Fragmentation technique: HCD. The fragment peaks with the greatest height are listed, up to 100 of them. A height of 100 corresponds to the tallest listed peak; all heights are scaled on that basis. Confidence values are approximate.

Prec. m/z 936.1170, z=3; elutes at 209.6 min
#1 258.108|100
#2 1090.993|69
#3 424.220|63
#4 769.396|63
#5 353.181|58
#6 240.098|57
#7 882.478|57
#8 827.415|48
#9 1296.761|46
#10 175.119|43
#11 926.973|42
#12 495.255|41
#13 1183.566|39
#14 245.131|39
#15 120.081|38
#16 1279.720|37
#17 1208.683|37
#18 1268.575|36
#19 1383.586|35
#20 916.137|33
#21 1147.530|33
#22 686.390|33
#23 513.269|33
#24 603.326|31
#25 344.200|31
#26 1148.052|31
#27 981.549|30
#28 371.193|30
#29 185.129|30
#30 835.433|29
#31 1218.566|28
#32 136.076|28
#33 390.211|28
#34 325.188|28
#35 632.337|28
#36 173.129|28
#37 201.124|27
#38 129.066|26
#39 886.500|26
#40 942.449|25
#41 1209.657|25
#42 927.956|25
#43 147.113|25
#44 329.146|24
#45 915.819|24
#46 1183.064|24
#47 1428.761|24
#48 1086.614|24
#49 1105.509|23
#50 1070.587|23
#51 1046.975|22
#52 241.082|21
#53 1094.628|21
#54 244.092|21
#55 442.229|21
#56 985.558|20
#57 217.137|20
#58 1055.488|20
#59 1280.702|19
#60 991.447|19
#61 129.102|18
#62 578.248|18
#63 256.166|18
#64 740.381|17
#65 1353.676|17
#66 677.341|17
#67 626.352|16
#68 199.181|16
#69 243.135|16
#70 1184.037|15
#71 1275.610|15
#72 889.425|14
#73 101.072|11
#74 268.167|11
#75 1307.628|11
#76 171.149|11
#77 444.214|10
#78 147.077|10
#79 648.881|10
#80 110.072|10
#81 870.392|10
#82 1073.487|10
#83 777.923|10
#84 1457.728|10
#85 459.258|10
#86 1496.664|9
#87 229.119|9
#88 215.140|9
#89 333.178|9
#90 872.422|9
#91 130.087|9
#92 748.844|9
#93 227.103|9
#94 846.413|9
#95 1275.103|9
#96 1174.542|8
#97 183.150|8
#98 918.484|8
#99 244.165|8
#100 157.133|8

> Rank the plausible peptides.
EQIAAIAQELNELDYYDSHNVNTR
Est. probability: 99%

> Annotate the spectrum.
y1 (175.119), y3 (390.211), y5 (603.326), y6 (740.381), y7 (827.415), y8 (942.449), y9 (1105.509), y10 (1268.575), y11 (1383.586), y12 (1496.664), y12++ (748.844), y14++ (870.392), y16++ (991.447), y17++ (1055.488), y18++ (1090.993), y19++ (1147.530), y20++ (1183.064), y21++ (1218.566), y22++ (1275.103), b2 (258.108), b3 (371.193), b4 (442.229), b5 (513.269), b6 (626.352), y17-NH3++ (1046.975), y20-NH3++ (1174.542), b2-H2O (240.098), b2-NH3 (241.082), b3-H2O (353.181), b4-H2O (424.220), b5-H2O (495.255), b23-H2O++ (1307.628), internal IA-CO (157.133), internal IA (185.129), internal LD-CO (201.124), internal EL-CO (215.140), internal LD (229.119), internal EL (243.135), internal NE (244.092), internal IAA (256.166), internal AQE (329.146), imm. Q (101.072), imm. H (110.072), imm. Y (136.076), y20++ iso1 (1183.566), y22++ iso1 (1275.610)